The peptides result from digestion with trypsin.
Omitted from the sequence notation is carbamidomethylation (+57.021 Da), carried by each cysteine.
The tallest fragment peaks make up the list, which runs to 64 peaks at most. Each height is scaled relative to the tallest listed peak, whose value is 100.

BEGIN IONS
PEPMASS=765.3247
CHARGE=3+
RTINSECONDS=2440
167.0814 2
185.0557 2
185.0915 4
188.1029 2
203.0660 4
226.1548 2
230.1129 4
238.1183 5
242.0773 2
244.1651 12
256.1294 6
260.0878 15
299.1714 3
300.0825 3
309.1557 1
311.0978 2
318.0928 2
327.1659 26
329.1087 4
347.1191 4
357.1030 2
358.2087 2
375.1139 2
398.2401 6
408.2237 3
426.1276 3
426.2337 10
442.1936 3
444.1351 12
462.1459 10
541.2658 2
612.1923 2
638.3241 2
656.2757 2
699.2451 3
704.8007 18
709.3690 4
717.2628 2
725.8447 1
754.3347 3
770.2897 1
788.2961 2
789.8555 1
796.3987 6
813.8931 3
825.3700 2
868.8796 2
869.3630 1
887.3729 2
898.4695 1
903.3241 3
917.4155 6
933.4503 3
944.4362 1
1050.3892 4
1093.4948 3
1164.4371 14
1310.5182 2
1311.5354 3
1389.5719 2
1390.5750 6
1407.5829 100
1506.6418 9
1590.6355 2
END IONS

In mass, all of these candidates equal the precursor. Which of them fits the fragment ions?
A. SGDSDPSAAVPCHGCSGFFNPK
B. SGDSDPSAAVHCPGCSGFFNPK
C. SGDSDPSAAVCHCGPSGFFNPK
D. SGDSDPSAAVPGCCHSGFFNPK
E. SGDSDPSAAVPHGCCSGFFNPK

Answer: D
Series b and y, matched ions: 13 for A, 12 for B, 12 for C, 15 for D and 13 for E.

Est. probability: 0.99
Labelled peaks: 244.1651 [y2] | 358.2087 [y3] | 709.3690 [y6] | 796.3987 [y7] | 933.4503 [y8] | 1093.4948 [y9] | 1310.5182 [y11] | 1407.5829 [y12] | 1506.6418 [y13] | 260.0878 [b3] | 347.1191 [b4] | 462.1459 [b5] | 717.2628 [b8] | 788.2961 [b9] | 887.3729 [b10] | 226.1548 [y2-H2O] | 1389.5719 [y12-H2O] | 1390.5750 [y12-NH3] | 242.0773 [b3-H2O] | 329.1087 [b4-H2O] | 444.1351 [b5-H2O] | 699.2451 [b8-H2O] | 770.2897 [b9-H2O] | 869.3630 [b10-H2O] | 167.0814 [internal PS-H2O] | 185.0557 [internal DS-H2O] | 185.0915 [internal PS] | 203.0660 [internal DS] | 230.1129 [internal SAA] | 238.1183 [internal PSA-H2O] | 256.1294 [internal PSA] | 300.0825 [internal DSD-H2O] | 318.0928 [internal DSD] | 327.1659 [internal PSAA] | 375.1139 [internal GDSD] | 426.2337 [internal PSAAV]